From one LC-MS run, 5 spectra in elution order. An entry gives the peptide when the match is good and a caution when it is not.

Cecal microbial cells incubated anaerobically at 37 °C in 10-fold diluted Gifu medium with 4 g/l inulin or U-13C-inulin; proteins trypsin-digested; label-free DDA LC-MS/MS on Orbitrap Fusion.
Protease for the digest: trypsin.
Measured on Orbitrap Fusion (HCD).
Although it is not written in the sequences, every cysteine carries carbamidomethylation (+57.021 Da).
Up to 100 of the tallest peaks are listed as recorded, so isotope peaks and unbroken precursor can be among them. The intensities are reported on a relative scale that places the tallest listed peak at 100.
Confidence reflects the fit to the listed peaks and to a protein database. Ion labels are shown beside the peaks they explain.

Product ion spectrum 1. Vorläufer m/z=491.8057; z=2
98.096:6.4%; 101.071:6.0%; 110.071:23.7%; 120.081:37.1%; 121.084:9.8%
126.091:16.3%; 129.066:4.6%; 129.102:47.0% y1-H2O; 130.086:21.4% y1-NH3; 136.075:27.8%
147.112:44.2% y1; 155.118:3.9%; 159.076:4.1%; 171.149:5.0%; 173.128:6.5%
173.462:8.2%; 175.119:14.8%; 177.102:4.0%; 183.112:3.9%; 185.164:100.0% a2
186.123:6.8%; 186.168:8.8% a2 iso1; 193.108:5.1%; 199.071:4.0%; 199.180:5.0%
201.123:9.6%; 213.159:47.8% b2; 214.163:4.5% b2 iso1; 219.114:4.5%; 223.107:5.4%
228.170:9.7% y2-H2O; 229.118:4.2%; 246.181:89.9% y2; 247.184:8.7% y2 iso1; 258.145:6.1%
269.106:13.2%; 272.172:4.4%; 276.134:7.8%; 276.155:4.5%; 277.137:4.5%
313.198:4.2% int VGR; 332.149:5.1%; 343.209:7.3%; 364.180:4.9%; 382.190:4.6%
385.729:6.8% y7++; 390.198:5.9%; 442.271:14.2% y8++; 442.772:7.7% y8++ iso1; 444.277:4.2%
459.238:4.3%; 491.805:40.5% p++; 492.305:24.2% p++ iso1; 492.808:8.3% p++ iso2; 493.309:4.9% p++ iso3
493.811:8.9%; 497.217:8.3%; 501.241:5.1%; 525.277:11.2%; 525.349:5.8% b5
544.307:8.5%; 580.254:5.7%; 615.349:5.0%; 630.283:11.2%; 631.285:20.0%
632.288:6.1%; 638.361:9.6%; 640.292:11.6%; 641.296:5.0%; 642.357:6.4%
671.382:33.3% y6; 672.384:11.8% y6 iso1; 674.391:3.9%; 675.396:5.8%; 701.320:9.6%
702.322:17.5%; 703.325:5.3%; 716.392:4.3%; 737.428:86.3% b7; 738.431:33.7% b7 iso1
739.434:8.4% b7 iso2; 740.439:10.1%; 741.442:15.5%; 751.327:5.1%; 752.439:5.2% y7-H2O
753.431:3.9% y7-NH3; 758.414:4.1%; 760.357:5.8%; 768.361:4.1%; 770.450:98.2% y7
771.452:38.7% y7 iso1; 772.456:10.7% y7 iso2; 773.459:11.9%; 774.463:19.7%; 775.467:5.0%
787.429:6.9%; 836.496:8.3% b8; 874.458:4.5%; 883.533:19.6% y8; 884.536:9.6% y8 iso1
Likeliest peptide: VLVGRPDVK
Confidence: 90%

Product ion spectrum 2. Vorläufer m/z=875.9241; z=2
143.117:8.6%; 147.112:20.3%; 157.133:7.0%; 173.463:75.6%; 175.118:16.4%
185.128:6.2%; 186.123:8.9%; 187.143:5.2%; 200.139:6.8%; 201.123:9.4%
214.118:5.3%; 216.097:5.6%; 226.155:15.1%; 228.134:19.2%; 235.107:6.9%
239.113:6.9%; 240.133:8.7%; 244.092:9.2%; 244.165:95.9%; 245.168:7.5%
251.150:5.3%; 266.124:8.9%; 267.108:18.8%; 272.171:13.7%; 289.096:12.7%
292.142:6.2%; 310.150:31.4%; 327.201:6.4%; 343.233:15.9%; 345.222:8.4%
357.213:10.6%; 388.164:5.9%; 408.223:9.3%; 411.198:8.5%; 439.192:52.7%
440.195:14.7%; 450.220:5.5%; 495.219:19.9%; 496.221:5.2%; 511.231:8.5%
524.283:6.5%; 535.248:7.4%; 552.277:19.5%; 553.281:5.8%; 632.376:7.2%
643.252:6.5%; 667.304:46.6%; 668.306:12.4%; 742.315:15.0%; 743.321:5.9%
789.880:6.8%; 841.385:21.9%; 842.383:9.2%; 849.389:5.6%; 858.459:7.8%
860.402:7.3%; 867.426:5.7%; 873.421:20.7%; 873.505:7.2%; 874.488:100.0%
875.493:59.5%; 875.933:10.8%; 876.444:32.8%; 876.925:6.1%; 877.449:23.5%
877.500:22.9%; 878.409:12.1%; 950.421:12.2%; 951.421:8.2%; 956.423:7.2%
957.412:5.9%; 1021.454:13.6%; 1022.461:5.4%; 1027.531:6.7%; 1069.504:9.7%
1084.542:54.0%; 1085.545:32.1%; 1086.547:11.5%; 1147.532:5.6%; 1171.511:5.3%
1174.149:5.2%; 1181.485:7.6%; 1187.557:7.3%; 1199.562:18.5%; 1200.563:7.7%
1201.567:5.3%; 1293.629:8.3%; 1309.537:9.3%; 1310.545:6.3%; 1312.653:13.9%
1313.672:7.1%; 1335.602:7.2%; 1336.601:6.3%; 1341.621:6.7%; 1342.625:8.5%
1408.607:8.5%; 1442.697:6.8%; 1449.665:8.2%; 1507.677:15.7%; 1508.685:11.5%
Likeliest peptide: unassigned

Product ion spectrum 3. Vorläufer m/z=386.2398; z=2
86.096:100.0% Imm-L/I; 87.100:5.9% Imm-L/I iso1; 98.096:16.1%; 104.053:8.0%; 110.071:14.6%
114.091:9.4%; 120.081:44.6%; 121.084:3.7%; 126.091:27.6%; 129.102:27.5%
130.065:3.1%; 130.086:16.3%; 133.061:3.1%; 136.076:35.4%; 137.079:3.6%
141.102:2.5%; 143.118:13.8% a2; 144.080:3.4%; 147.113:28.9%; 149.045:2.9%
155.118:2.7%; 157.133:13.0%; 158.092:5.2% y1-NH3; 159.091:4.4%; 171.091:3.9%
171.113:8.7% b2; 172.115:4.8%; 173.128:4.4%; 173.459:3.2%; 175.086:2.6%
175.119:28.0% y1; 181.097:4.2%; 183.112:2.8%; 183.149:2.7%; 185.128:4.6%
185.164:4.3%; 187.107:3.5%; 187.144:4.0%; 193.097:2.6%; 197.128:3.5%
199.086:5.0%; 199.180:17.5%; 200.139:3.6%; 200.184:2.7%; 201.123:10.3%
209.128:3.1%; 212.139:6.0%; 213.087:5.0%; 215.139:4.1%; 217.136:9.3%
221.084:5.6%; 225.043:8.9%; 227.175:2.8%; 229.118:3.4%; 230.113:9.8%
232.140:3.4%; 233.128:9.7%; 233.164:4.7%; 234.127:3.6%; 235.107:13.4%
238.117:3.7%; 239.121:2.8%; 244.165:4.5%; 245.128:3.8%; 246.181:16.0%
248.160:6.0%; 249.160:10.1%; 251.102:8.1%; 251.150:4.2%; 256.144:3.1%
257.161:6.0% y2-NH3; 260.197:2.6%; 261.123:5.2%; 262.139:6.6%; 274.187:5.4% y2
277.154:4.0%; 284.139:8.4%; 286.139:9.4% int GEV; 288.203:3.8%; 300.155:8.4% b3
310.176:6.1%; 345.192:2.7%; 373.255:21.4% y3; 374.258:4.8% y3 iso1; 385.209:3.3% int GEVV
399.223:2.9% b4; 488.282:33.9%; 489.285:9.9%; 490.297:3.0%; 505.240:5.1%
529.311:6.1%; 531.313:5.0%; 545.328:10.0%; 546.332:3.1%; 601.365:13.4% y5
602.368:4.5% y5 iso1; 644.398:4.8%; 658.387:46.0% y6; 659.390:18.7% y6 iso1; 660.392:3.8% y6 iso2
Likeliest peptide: LGEVVVR
Confidence: 75%
Also possible: LAVDVVR (confidence 5%)

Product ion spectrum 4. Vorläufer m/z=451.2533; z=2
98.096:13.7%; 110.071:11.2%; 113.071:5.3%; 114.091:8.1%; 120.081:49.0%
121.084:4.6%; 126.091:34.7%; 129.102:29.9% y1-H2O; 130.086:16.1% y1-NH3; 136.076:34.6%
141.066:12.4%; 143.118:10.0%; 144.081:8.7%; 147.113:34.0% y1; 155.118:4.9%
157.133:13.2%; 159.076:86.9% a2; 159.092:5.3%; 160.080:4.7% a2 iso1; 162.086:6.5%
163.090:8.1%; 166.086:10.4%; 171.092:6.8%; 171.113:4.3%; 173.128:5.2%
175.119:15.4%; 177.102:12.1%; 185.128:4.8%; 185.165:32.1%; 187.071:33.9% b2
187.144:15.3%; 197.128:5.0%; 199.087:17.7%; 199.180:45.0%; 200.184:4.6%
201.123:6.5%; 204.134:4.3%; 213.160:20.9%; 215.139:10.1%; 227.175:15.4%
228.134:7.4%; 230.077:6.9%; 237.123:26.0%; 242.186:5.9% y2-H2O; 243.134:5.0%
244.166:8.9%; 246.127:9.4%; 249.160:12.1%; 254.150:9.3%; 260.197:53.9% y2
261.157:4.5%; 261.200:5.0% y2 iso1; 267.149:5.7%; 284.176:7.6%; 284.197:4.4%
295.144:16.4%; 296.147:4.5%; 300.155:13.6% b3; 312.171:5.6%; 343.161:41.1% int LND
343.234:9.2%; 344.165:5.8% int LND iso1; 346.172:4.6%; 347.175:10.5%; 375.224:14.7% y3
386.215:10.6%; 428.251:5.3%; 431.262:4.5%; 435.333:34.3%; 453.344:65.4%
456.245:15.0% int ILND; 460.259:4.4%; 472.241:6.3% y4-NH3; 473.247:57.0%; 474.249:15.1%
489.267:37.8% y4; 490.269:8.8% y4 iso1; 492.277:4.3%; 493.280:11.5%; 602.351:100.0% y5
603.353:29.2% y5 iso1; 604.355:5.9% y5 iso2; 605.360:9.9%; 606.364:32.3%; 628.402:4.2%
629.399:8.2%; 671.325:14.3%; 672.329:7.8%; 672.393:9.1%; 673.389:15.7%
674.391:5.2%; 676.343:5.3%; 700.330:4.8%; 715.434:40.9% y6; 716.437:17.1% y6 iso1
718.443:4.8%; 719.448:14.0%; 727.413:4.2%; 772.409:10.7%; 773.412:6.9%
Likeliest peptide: DAILNDLK
Confidence: 95%

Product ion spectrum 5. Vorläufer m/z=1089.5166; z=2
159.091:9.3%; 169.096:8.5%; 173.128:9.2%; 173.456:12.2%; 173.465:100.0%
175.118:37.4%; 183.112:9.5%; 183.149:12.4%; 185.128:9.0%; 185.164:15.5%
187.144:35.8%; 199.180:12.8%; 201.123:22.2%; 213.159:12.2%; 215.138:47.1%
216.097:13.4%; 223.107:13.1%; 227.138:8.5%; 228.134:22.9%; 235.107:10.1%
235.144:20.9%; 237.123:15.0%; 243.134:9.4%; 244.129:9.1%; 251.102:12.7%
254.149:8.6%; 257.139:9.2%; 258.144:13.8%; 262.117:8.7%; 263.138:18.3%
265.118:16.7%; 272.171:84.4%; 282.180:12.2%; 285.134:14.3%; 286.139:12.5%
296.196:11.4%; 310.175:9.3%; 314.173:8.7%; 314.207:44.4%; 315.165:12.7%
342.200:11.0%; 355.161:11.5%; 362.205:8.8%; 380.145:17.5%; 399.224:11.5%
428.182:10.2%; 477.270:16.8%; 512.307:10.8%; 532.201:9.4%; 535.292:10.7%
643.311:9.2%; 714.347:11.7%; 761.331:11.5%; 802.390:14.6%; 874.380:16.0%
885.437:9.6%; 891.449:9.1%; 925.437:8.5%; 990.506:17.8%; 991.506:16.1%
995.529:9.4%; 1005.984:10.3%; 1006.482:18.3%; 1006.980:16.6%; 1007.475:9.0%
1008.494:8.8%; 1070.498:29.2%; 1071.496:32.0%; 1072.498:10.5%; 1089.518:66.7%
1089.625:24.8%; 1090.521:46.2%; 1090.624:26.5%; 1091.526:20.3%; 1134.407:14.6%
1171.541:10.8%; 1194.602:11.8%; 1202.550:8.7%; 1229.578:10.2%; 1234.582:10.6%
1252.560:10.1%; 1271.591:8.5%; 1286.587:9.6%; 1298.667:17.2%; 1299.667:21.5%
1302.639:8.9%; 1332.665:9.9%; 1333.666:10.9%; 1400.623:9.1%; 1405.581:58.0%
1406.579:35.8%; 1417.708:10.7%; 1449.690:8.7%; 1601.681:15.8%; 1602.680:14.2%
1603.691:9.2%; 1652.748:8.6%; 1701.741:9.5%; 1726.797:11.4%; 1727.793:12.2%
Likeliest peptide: none found